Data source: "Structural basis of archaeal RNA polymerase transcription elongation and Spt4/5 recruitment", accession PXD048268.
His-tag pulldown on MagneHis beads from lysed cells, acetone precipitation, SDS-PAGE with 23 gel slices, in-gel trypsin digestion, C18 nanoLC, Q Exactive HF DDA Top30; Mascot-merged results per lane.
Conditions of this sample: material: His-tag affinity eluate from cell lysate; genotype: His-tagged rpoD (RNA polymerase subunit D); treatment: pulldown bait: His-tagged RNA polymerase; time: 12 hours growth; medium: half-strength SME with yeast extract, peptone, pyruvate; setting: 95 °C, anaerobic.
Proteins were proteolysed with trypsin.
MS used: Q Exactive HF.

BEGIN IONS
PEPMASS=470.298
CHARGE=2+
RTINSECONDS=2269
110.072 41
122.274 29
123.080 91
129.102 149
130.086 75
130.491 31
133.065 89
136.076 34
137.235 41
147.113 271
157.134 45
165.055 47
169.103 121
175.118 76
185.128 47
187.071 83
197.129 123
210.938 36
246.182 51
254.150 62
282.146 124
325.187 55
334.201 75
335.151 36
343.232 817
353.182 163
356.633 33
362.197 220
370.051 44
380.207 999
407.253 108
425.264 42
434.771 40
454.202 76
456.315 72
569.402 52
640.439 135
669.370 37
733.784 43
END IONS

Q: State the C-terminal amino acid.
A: Residue: lysine (K).

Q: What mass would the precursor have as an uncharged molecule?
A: Result 938.581 Da; calc: (m/z − 1.00728) × 2.

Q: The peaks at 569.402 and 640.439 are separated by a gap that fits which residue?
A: The residue matching the gap of 71.037 is alanine (A), residue mass 71.037.

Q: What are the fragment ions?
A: y1-H2O 129.10, y1-NH3 130.09, y1 147.11, b2 187.07, y2 246.18, b3-H2O 282.15, y3 343.23, b4-H2O 353.18, y4 456.32, y5 569.40, y6 640.44

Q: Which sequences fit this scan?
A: EGLALIPVK
Estimated confidence: almost certain, 99%
Alternatives: none in contention

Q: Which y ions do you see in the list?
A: y1, y2, y3, y4, y5 and y6.